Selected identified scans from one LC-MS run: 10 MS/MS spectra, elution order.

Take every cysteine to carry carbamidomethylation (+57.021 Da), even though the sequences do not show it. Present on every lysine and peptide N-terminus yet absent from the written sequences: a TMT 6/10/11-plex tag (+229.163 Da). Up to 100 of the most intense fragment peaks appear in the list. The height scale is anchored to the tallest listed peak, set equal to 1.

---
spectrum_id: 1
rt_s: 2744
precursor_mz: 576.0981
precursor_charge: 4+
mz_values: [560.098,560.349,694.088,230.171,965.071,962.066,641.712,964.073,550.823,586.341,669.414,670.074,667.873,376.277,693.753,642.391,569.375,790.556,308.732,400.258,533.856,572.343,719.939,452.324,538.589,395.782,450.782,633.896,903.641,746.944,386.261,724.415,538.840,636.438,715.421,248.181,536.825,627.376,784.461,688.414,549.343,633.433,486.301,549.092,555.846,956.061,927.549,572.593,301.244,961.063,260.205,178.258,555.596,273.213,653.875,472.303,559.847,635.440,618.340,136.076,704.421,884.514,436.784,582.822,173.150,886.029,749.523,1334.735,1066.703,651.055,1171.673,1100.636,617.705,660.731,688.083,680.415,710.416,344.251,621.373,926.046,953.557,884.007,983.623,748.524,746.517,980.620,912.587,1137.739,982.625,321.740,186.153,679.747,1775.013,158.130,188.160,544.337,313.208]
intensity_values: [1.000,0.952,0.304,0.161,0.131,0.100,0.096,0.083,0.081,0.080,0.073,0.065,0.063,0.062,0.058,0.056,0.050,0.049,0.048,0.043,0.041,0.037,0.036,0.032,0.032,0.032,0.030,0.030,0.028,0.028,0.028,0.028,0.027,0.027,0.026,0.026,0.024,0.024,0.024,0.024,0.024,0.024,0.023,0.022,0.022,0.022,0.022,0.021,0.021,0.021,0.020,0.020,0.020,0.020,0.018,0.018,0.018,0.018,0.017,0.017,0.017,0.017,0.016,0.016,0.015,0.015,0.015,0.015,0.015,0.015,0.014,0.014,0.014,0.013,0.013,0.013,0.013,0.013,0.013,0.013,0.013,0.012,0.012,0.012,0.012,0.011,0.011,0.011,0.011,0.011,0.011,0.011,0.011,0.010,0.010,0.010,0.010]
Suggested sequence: M(+15.99)KETAEAYLGKK
Assignment confidence: 0.90
PTMs: oxidation on M1 | Precursor mass error: +2.1 ppm | Bond coverage: 10 of 11 | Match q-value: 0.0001
What each peak is: {"376.28": "y1", "790.56": "y3", "395.78": "y3++", "903.64": "y4", "452.32": "y4++", "1066.70": "y5", "533.86": "y5++", "1137.74": "y6", "569.38": "y6++", "633.90": "y7++", "669.41": "y8++", "719.94": "y9++", "784.46": "y10++", "642.39": "y11+++", "582.82": "b6++", "618.34": "b7++", "1100.64": "b6-CH4SO", "1171.67": "b7-CH4SO", "1334.74": "b8-CH4SO", "560.10": "precursor-CH4SO++++", "136.08": "immonium Y", "230.17": "cleaved tag", "560.35": "precursor-CH4SO++++ M+1"}

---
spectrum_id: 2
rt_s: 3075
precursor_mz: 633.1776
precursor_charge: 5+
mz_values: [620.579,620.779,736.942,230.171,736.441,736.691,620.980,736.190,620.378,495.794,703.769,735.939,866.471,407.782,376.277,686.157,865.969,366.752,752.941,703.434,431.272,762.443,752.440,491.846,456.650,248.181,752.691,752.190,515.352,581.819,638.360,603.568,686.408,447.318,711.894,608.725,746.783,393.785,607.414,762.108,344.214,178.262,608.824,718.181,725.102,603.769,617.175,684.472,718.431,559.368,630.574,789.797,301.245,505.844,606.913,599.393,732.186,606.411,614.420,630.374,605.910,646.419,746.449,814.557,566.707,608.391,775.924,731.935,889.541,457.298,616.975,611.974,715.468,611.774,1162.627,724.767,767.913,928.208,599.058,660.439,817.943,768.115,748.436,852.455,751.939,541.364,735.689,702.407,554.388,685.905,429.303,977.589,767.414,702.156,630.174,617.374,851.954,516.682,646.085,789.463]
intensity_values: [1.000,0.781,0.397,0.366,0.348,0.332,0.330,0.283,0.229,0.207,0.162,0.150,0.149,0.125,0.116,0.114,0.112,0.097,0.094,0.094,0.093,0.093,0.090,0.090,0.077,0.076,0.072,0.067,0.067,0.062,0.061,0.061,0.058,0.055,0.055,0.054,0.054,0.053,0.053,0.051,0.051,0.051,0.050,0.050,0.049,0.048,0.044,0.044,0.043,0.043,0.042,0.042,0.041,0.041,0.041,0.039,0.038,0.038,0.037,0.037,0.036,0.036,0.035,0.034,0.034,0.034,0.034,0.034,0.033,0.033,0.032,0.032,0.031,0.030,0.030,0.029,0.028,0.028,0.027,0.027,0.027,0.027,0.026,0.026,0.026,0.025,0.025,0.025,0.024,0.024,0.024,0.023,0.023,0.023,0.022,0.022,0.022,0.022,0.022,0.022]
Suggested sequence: NLKPVKPM(+15.99)QFLGDEETVRK
Assignment confidence: 0.99
PTMs: oxidation on M8 | Precursor mass error: +2.0 ppm | Bond coverage: 13 of 18 | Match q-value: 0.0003
What each peak is: {"376.28": "y1", "366.75": "y4++", "431.27": "y5++", "495.79": "y6++", "1162.63": "y8", "581.82": "y8++", "638.36": "y9++", "711.89": "y10++", "775.92": "y11++", "344.21": "b1", "457.30": "b2", "814.56": "b3", "407.78": "b3++", "505.84": "b5++", "684.47": "b6++", "456.65": "b6+++", "724.77": "b13+++", "515.35": "y2-NH3", "614.42": "y3-NH3", "715.47": "y4-NH3", "767.41": "y11-NH3++", "429.30": "a2", "620.38": "precursor-CH4SO^5", "230.17": "cleaved tag", "725.10": "b13+++ M+1", "767.91": "y11-NH3++ M+1"}

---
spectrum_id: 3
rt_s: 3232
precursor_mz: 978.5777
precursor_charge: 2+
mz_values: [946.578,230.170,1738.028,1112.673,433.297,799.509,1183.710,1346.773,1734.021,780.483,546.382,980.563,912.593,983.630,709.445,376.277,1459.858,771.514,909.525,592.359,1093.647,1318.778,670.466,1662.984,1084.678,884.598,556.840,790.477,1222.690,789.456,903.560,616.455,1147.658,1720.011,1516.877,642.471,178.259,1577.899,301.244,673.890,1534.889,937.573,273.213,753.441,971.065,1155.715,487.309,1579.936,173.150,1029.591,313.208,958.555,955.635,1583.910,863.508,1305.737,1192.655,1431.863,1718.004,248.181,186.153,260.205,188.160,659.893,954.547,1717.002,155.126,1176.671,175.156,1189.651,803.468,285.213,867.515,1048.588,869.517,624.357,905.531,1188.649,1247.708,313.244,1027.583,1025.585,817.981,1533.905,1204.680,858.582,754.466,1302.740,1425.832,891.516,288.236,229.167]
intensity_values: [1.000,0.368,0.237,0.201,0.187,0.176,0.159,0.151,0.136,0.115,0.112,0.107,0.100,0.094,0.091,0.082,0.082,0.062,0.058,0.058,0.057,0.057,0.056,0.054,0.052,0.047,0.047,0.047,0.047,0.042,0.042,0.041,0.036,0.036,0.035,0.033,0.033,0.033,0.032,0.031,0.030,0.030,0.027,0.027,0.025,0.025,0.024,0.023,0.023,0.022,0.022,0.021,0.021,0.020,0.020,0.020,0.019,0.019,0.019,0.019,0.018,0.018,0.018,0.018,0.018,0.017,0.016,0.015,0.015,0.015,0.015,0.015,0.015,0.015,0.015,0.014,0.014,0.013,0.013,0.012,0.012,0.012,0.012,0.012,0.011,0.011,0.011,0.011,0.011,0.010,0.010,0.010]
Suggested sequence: M(+15.99)KEIAEAYLGK
Assignment confidence: 0.99
PTMs: oxidation on M1 | Precursor mass error: +2.0 ppm | Bond coverage: 10 of 10 | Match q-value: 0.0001
What each peak is: {"376.28": "y1", "433.30": "y2", "546.38": "y3", "709.45": "y4", "780.48": "y5", "909.53": "y6", "980.56": "y7", "1093.65": "y8", "1222.69": "y9", "1579.94": "y10", "790.48": "y10++", "863.51": "b3", "1176.67": "b6", "1247.71": "b7", "624.36": "b7++", "891.52": "y6-H2O", "1204.68": "y9-H2O", "670.47": "b2-CH4SO", "799.51": "b3-CH4SO", "912.59": "b4-CH4SO", "983.63": "b5-CH4SO", "1112.67": "b6-CH4SO", "1183.71": "b7-CH4SO", "1346.77": "b8-CH4SO", "1459.86": "b9-CH4SO", "1516.88": "b10-CH4SO", "946.58": "precursor-CH4SO++", "230.17": "cleaved tag"}

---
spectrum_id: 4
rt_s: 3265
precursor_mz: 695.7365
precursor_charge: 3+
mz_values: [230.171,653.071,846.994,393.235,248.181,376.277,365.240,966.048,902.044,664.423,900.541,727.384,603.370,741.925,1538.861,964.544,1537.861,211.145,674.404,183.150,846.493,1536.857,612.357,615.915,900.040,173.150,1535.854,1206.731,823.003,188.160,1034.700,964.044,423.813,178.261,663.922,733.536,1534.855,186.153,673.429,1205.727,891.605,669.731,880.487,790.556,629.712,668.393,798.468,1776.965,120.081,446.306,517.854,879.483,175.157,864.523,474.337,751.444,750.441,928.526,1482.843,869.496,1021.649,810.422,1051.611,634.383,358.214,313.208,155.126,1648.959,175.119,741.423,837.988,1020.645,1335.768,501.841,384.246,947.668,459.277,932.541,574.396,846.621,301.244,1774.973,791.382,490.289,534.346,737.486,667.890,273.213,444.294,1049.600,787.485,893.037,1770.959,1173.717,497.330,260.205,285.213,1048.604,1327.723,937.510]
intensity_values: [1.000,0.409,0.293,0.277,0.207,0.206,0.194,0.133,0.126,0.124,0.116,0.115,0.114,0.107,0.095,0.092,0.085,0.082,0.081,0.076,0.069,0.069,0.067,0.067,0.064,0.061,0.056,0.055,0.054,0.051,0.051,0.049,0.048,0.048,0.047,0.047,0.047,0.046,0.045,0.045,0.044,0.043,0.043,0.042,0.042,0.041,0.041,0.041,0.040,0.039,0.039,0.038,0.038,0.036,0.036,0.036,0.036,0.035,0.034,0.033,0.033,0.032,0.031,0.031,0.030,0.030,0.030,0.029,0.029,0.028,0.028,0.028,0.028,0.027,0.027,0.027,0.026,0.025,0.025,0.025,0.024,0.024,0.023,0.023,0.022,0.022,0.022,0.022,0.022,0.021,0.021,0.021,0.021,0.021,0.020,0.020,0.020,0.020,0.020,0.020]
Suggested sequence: M(+15.99)ALDDM(+15.99)ISTLKK
Assignment confidence: 0.90
PTMs: oxidation on M1 and oxidation on M6 | Precursor mass error: +2.2 ppm | Bond coverage: 7 of 11 | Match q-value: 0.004 | Protein's organism: Cricetulus griseus
What each peak is: {"376.28": "y1", "733.54": "y2", "846.62": "y3", "423.81": "y3++", "947.67": "y4", "474.34": "y4++", "1034.70": "y5", "517.85": "y5++", "574.40": "y6++", "791.38": "b5", "846.49": "y11-NH3++", "384.25": "b2-CH4SO", "497.33": "b3-CH4SO", "612.36": "b4-CH4SO", "727.38": "b5-CH4SO", "674.40": "precursor-CH4SO+++", "230.17": "cleaved tag"}
Likely interfering peptide: YPLFEGQETGKK (3+, m/z 695.40): b2 490.29, b3 603.37, b4 750.44, y3 790.56, b5 879.48, y4 891.61, y5 1020.65, y7 1205.73

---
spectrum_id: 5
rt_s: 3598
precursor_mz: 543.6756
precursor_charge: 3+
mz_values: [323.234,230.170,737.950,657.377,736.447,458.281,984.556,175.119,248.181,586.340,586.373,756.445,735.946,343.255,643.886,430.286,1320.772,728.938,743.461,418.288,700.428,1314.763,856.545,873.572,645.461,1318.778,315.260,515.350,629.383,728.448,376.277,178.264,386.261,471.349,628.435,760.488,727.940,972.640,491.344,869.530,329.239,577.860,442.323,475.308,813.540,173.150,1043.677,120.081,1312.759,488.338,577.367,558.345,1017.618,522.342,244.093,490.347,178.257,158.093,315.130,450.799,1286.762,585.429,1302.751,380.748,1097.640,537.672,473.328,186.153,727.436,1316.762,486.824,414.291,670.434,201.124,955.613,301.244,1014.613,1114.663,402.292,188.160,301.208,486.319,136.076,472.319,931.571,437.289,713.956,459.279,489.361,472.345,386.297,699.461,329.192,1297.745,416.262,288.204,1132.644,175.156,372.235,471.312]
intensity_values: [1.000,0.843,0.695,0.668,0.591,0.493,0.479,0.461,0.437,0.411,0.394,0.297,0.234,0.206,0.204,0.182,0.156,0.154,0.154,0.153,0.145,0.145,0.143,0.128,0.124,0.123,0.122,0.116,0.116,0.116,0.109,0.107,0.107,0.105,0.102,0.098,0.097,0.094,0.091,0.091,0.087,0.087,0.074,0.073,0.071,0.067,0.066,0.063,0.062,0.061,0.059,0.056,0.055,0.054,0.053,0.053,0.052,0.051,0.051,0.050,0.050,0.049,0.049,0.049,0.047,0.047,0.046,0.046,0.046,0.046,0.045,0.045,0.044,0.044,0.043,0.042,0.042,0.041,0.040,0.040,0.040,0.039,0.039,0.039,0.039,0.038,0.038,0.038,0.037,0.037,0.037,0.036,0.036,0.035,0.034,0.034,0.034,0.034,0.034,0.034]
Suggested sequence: LDQAVLDLKR
Assignment confidence: 0.99
PTMs: only the fixed ones | Precursor mass error: +1.4 ppm | Bond coverage: 9 of 9 | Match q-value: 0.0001
What each peak is: {"175.12": "y1", "645.46": "y3", "323.23": "y3++", "760.49": "y4", "380.75": "y4++", "873.57": "y5", "437.29": "y5++", "972.64": "y6", "486.82": "y6++", "1043.68": "y7", "522.34": "y7++", "586.37": "y8++", "1286.76": "y9", "643.89": "y9++", "343.26": "b1", "458.28": "b2", "586.34": "b3", "657.38": "b4", "756.45": "b5", "869.53": "b6", "984.56": "b7", "1097.64": "b8", "158.09": "y1-NH3", "515.35": "y2-NH3", "628.44": "y3-NH3", "743.46": "y4-NH3", "372.24": "y4-NH3++", "856.55": "y5-NH3", "955.61": "y6-NH3", "577.37": "y8-H2O++", "577.86": "y8-NH3++", "315.26": "a1", "430.29": "a2", "558.35": "a3", "629.38": "a4", "728.45": "a5", "537.67": "precursor-H2O+++", "244.09": "internal DQ", "315.13": "internal DQA", "471.35": "internal LK", "699.46": "internal LDLK", "230.17": "cleaved tag"}

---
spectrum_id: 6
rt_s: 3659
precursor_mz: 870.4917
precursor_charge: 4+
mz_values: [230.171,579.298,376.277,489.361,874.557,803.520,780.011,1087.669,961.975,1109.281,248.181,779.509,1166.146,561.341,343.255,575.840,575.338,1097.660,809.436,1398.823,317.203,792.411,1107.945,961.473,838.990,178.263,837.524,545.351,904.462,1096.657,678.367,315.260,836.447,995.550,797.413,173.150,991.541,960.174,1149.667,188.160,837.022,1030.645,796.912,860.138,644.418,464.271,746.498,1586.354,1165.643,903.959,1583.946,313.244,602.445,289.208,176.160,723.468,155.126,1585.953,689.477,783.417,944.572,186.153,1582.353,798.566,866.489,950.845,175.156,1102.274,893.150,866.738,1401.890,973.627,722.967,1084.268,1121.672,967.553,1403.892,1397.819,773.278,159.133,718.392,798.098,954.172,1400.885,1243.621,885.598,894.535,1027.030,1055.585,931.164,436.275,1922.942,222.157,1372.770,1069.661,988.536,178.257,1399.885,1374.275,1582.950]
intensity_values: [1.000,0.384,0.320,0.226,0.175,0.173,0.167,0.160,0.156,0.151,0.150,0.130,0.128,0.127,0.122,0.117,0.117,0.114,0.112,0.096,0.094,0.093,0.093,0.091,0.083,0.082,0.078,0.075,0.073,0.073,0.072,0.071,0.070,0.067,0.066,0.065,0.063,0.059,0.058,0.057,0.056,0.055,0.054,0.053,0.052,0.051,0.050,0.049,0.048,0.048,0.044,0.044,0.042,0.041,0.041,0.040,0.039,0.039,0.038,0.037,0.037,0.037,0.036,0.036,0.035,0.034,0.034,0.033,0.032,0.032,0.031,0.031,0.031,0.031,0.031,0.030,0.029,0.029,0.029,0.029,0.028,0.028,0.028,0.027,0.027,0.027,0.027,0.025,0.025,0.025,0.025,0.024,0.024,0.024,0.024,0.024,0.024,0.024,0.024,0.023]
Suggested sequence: SFDVNKPGCEVDDLKGGVAGGSILK
Assignment confidence: 0.99
PTMs: only the fixed ones | Precursor mass error: +1.8 ppm | Bond coverage: 21 of 24 | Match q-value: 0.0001 | Protein's organism: Cricetulus griseus
What each peak is: {"376.28": "y1", "489.36": "y2", "602.45": "y3", "689.48": "y4", "746.50": "y5", "803.52": "y6", "874.56": "y7", "973.63": "y8", "1030.65": "y9", "1087.67": "y10", "722.97": "y11++", "779.51": "y12++", "837.02": "y13++", "894.54": "y14++", "1165.64": "y19++", "967.55": "y22+++", "317.20": "b1", "464.27": "b2", "579.30": "b3", "678.37": "b4", "792.41": "b5", "1149.67": "b6", "575.34": "b6++", "796.91": "b10++", "903.96": "b12++", "961.47": "b13++", "798.10": "b15+++", "1069.66": "y10-H2O", "289.21": "a1", "436.28": "a2", "1121.67": "a6", "230.17": "cleaved tag", "575.84": "b6++ M+1", "723.47": "y11++ M+1", "780.01": "y12++ M+1", "797.41": "b10++ M+1", "837.52": "y13++ M+1", "904.46": "b12++ M+1", "961.98": "b13++ M+1", "1166.15": "y19++ M+1"}

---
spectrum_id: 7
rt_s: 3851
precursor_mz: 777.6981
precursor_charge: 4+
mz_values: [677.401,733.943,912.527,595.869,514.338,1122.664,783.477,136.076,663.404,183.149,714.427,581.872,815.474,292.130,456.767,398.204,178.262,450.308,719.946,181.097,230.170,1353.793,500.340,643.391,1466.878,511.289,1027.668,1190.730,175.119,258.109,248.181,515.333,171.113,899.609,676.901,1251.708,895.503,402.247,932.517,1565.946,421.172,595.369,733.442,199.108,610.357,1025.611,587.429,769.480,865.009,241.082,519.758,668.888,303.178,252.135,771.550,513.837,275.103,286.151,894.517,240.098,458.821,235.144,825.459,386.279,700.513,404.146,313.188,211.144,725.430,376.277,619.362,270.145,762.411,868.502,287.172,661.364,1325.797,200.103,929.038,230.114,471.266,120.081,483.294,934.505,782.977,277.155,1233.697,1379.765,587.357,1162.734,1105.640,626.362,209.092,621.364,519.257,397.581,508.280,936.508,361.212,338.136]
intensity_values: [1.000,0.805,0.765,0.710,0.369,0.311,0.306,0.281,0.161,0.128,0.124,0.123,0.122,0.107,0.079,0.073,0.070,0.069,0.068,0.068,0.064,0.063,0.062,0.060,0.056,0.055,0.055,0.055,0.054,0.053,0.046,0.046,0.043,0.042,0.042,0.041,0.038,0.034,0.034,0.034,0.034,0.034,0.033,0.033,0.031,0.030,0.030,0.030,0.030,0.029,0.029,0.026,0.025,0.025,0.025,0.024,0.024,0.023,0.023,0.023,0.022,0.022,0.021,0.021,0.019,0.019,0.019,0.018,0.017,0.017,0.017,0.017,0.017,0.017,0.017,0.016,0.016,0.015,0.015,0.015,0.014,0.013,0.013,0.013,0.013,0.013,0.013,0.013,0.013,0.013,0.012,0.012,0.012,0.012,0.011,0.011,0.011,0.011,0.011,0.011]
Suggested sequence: KLAQQYYLVYQEPIPTAQLVQR
Assignment confidence: 0.99
PTMs: only the fixed ones | Precursor mass error: +1.5 ppm | Bond coverage: 21 of 21 | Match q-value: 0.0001 | Protein's organism: Cricetulus griseus
What each peak is: {"175.12": "y1", "303.18": "y2", "402.25": "y3", "515.33": "y4", "643.39": "y5", "714.43": "y6", "815.47": "y7", "912.53": "y8", "456.77": "y8++", "1025.61": "y9", "1122.66": "y10", "1251.71": "y11", "626.36": "y11++", "1379.77": "y12", "587.43": "b1", "700.51": "b2", "771.55": "b3", "386.28": "b3++", "899.61": "b4", "450.31": "b4++", "1027.67": "b5", "514.34": "b5++", "1190.73": "b6", "595.87": "b6++", "1353.79": "b7", "677.40": "b7++", "1466.88": "b8", "733.94": "b8++", "1565.95": "b9", "783.48": "b9++", "865.01": "b10++", "929.04": "b11++", "286.15": "y2-NH3", "894.52": "y8-H2O", "895.50": "y8-NH3", "1105.64": "y10-NH3", "1233.70": "y11-H2O", "587.36": "b6-NH3++", "668.89": "b7-NH3++", "725.43": "b8-NH3++", "1162.73": "a6", "1325.80": "a7", "171.11": "internal PT-CO", "181.10": "internal PT-H2O", "183.15": "internal PI-CO", "199.11": "internal PT", "200.10": "internal AQ", "211.14": "internal PI", "230.11": "internal QE-CO", "240.10": "internal QE-H2O", "252.14": "internal PTA-H2O", "258.11": "internal QE", "270.15": "internal PTA", "277.16": "internal YL", "292.13": "internal QY", "313.19": "internal LAQ", "398.20": "internal PTAQ", "421.17": "internal YQE", "511.29": "internal PTAQL", "610.36": "internal PTAQLV", "136.08": "immonium Y", "230.17": "cleaved tag"}

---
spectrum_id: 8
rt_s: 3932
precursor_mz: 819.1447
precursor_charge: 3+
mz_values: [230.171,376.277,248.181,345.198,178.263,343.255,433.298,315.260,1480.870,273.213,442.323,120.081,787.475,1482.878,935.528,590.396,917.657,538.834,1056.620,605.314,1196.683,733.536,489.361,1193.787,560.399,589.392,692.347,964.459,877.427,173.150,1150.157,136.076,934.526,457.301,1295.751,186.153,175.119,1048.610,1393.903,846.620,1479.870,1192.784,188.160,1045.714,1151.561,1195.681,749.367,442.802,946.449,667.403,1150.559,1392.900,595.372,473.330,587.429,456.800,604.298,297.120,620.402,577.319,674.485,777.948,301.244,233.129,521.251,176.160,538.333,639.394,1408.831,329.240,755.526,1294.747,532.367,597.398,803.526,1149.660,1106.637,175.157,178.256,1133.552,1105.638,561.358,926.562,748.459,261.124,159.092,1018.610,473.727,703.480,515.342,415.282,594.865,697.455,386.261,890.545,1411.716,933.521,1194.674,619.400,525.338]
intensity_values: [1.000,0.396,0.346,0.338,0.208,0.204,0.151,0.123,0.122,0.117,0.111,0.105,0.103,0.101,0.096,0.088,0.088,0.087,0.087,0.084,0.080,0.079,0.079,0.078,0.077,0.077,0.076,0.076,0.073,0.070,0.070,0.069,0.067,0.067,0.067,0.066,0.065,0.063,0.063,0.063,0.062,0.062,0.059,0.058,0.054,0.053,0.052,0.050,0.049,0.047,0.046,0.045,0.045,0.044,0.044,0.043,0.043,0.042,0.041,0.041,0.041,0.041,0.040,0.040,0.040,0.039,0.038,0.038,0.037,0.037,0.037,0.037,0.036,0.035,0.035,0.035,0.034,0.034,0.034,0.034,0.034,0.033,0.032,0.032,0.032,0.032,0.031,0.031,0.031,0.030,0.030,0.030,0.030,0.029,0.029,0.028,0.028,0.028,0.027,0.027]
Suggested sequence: DPYSGQSVSLFQALKK
Assignment confidence: 0.99
PTMs: only the fixed ones | Precursor mass error: +1.3 ppm | Bond coverage: 14 of 15 | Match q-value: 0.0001
What each peak is: {"376.28": "y1", "733.54": "y2", "846.62": "y3", "917.66": "y4", "1045.71": "y5", "1192.78": "y6", "1392.90": "y8", "345.20": "b1", "605.31": "b3", "692.35": "b4", "749.37": "b5", "877.43": "b6", "964.46": "b7", "1150.56": "b9", "946.45": "b7-H2O", "577.32": "a3", "120.08": "immonium F", "136.08": "immonium Y", "230.17": "cleaved tag", "1151.56": "b9 M+1", "1193.79": "y6 M+1", "1393.90": "y8 M+1"}
Likely interfering peptide: LVFLGEQSVGK (2+, m/z 818.00): y2 433.30, b2 442.32, y3 532.37, b3 589.39, y4 619.40, y7 933.52

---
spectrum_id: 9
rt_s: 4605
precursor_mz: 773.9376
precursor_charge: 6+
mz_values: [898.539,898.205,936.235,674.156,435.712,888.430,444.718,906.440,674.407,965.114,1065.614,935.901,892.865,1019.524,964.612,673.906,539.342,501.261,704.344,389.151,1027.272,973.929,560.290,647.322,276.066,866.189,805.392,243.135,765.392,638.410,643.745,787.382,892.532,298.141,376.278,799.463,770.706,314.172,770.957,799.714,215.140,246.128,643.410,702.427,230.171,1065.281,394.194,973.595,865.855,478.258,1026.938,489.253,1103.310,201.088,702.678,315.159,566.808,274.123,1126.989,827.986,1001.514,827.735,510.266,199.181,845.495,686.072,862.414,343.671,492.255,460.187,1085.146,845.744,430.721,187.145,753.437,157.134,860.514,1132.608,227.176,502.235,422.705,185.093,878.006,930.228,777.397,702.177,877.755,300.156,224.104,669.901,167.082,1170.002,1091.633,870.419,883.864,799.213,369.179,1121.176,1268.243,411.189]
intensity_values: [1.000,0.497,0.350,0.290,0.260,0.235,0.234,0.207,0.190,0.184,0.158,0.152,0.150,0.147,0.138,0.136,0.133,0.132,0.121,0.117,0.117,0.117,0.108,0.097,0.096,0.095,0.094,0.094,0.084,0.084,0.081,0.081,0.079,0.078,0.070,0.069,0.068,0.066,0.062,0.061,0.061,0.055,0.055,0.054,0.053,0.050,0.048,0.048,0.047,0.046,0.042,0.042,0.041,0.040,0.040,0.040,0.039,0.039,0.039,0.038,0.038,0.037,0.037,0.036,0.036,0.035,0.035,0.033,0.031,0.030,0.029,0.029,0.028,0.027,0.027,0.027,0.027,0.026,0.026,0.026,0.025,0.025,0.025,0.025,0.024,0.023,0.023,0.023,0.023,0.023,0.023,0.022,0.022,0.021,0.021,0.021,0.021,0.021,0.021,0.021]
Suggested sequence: DGSASGTTLLEALDCILPPTRPTDKPLRLPLQDVYK
Assignment confidence: 0.99
PTMs: only the fixed ones | Precursor mass error: +2.3 ppm | Bond coverage: 21 of 35 | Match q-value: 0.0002
What each peak is: {"376.28": "y1", "539.34": "y2", "638.41": "y3", "753.44": "y4", "1091.63": "y7", "964.61": "y12++", "643.41": "y12+++", "1121.18": "y15++", "865.86": "y18+++", "898.21": "y19+++", "935.90": "y20+++", "973.60": "y21+++", "1026.94": "y22+++", "1065.28": "y23+++", "489.25": "b3", "560.29": "b4", "647.32": "b5", "704.34": "b6", "805.39": "b7", "906.44": "b8", "1019.52": "b9", "1132.61": "b10", "787.38": "b7-H2O", "888.43": "b8-H2O", "1001.51": "b9-H2O", "777.40": "a7", "300.16": "internal ALD", "314.17": "internal LEA", "389.15": "internal LDC", "460.19": "internal ALDC", "502.24": "internal LDCI", "230.17": "cleaved tag", "643.75": "y12+++ M+1", "866.19": "y18+++ M+1", "898.54": "y19+++ M+1", "936.24": "y20+++ M+1", "965.11": "y12++ M+1", "973.93": "y21+++ M+1", "1027.27": "y22+++ M+1", "1065.61": "y23+++ M+1"}

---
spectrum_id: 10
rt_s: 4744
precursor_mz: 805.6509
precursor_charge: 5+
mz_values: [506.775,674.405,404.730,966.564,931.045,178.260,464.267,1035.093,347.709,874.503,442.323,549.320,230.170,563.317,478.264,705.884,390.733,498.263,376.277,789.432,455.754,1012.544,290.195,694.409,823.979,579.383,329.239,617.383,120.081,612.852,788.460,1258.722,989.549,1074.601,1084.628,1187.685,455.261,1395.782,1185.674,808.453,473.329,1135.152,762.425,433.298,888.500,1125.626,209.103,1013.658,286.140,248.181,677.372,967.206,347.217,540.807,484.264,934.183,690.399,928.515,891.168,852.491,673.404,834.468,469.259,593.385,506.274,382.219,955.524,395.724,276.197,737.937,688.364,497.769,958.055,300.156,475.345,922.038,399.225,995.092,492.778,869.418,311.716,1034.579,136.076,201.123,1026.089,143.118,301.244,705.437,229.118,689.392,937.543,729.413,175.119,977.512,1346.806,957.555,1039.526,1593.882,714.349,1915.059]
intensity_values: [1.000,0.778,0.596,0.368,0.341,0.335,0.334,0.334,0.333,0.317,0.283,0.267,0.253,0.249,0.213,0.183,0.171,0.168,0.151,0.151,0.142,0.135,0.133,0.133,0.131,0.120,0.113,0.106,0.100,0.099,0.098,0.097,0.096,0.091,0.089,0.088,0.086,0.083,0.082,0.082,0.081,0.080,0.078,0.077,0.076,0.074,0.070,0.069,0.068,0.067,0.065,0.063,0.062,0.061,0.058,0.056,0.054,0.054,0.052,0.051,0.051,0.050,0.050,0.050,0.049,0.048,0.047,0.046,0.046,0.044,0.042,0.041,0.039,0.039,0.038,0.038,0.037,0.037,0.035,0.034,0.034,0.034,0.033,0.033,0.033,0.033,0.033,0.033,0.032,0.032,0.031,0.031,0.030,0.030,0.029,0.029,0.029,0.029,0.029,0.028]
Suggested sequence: VIHDNFGIVEGLMTTVHAITATQKTVDGPSGK
Assignment confidence: 0.99
PTMs: only the fixed ones | Precursor mass error: +2.7 ppm | Bond coverage: 30 of 31 | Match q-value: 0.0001
What each peak is: {"376.28": "y1", "433.30": "y2", "617.38": "y4", "674.41": "y5", "789.43": "y6", "888.50": "y7", "989.55": "y8", "1346.81": "y9", "737.94": "y10++", "788.46": "y11++", "823.98": "y12++", "874.50": "y13++", "931.05": "y14++", "966.56": "y15++", "1035.09": "y16++", "690.40": "y16+++", "1084.63": "y17++", "1135.15": "y18++", "1185.67": "y19++", "834.47": "y20+++", "891.17": "y22+++", "934.18": "y23+++", "967.21": "y24+++", "329.24": "b1", "442.32": "b2", "579.38": "b3", "290.20": "b3++", "694.41": "b4", "347.71": "b4++", "808.45": "b5", "404.73": "b5++", "955.52": "b6", "478.26": "b6++", "1012.54": "b7", "506.78": "b7++", "1125.63": "b8", "563.32": "b8++", "612.85": "b9++", "677.37": "b10++", "705.88": "b11++", "762.43": "b12++", "922.04": "y14-H2O++", "957.56": "y15-H2O++", "958.06": "y15-NH3++", "1026.09": "y16-H2O++", "395.72": "b5-H2O++", "469.26": "b6-H2O++", "497.77": "b7-H2O++", "498.26": "b7-NH3++", "301.24": "a1", "201.12": "internal TV", "209.10": "internal HA", "229.12": "internal VE", "286.14": "internal VEG", "300.16": "internal EGL", "399.23": "internal GIVE", "120.08": "immonium F", "230.17": "cleaved tag"}

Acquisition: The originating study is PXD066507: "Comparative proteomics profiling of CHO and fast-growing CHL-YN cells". Species: Cricetulus griseus. The study compares the proteomes of antibody-producing Chinese hamster lung (CHL-YN) cells, antibody-producing CHO-K1 cells and Chinese hamster lung tissue. The aim is to find which features of the fast-growing CHL-YN host come from the tissue and which are unique to the cell line. Biological triplicates of each group were TMT10plex-labelled, pooled and fractionated into 24 fractions, so each run holds all groups. Recorded for this sample: tmt channels: CHO-K1-IgG cells, CHL-YN-IgG cells, lung tissue (triplicates); fraction: 24. For digestion, trypsin was used. The spectra come from Orbitrap Fusion Lumos, and fragmentation was by HCD.